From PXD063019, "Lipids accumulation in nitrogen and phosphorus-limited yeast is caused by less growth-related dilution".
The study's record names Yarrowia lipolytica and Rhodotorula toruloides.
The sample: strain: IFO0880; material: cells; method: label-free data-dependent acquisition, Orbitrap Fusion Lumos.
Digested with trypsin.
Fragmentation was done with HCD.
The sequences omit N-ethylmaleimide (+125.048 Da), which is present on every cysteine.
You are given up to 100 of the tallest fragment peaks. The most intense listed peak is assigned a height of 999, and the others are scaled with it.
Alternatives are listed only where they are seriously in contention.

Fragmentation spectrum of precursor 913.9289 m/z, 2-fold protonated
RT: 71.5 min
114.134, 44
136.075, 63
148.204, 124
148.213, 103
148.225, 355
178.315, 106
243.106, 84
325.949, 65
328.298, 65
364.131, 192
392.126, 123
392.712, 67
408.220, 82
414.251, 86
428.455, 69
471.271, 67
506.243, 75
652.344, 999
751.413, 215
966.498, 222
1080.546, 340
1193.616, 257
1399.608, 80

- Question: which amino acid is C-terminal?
  K = lysine.

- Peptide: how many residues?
  Number of residues: 15.

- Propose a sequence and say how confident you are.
  1) CYNQLNSQVPFGGFK | very strong

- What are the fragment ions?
  408.220: y4
652.344: y6
751.413: y7
966.498: y9
1080.546: y10
1193.616: y11
392.126: b2
364.131: a2
243.106: NQ internal
136.075: immonium Y

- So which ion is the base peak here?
  m/z 652.344 is labelled y6, which refers to the last 6 residues (PFGGFK), charge 1+.

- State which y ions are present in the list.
  y4, y6, y7, y9, y10 and y11.